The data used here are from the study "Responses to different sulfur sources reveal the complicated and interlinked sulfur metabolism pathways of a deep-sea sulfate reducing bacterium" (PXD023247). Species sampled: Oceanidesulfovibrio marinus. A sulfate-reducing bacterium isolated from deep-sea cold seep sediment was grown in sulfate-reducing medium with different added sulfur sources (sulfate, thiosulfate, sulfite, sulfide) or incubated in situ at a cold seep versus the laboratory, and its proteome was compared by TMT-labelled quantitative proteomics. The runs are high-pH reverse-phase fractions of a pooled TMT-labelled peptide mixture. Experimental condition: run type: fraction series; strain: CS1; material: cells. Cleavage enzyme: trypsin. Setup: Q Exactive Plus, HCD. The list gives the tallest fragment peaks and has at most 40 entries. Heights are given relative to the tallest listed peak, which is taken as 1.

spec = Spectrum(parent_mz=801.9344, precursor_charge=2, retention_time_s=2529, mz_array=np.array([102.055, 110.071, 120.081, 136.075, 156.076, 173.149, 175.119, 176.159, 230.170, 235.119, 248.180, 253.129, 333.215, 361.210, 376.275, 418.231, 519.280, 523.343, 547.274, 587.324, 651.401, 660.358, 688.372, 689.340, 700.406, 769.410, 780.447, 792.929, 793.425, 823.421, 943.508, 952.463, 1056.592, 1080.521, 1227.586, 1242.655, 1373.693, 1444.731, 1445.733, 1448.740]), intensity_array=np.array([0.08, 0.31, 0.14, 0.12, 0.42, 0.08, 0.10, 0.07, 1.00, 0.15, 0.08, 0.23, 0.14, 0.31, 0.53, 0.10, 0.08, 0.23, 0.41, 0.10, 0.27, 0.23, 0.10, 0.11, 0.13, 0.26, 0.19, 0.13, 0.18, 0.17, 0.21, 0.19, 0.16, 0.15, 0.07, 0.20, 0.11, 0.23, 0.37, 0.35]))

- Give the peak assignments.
  y1 +K[TMT6plex] at 376.275, y2 +F at 523.343, y3 +Q at 651.401, y4 +E at 780.447, y5 +Y at 943.508, y6 +L at 1056.592, y8 +GE at 1242.655, b1 +[TMT6plex]-M at 361.210, b2 +G at 418.231, b3 +E at 547.274, b4 +L at 660.358, b5 +Y at 823.421, b6 +E at 952.463, b7 +Q at 1080.521, b8 +F at 1227.586, a1 at 333.215, a3 at 519.280, prec-H2O++ at 792.929, prec-NH3++ at 793.425, imm(E) at 102.055, imm(F) at 120.081, imm(Y) at 136.075, cleaved tag at 230.170

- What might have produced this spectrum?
    [TMT6plex]-MGELYEQFK[TMT6plex]: 0.99

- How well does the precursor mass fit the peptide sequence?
  Against the calculated m/z of 801.9337, the error is +0.8 ppm.

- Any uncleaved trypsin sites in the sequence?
  No site was missed.